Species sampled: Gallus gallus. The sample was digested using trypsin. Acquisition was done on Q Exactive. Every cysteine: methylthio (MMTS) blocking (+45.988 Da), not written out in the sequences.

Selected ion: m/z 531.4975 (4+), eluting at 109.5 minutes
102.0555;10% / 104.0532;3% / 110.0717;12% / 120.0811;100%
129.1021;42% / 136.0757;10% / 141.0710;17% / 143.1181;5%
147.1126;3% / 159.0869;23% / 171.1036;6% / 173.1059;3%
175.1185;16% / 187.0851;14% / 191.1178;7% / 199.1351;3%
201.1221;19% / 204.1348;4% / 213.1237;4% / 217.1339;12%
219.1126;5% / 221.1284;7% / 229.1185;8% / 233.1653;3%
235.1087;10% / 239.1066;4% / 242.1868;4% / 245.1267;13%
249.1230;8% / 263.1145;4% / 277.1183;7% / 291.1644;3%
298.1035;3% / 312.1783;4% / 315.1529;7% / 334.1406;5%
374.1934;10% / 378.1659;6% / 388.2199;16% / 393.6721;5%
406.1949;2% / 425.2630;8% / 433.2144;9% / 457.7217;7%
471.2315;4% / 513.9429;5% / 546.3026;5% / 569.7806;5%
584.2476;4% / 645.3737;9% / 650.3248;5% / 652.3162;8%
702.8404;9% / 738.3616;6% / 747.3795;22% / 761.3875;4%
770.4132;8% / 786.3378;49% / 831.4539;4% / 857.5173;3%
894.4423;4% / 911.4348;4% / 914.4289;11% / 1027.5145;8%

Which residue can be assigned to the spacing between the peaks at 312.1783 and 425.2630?
For a gap of 113.0847, the match is leucine or isoleucine (L/I), with residue mass 113.0841.

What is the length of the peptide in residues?
It has 18 residues.

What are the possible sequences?
ADFANEATFEIKPCDLHR
Conf.: 99%

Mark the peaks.
120.0811 → imm(F)
786.3378 → y6
175.1185 → y1
110.0717 → imm(H)
914.4289 → y7
102.0555 → imm(E)
702.8404 → y11++
425.2630 → y3
652.3162 → y10++
1027.5145 → y8
457.7217 → y7++
378.1659 → internal-TFE
738.3616 → y12++
334.1406 → b3
569.7806 → y9-H2O++
393.6721 → y6++
312.1783 → y2

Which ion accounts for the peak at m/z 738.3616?
The peak at m/z 738.3616 is y12++: the last 12 residues (ATFEIKPCDLHR), charge 2+.

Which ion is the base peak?
At m/z 120.0811: imm(F), corresponding to the immonium ion of phenylalanine.

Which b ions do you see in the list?
b3.

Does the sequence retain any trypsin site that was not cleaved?
None.